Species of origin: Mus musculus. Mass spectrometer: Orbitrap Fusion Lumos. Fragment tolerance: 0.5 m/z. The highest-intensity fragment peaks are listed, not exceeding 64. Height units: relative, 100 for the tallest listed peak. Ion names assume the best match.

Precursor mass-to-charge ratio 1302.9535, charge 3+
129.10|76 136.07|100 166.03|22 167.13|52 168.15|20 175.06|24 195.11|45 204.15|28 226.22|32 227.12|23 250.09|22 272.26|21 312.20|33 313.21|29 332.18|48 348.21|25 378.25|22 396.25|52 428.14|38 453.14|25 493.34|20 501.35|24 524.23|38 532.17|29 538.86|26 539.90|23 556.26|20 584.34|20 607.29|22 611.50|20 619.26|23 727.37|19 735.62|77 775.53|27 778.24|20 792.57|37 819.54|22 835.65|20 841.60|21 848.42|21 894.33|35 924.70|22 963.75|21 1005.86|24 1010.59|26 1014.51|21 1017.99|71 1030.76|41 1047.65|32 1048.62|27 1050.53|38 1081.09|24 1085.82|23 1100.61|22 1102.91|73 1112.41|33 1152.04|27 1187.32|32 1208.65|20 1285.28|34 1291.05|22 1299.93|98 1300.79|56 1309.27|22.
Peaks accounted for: none
Possible identities: not identified
Measured neutral mass: 3905.839 Da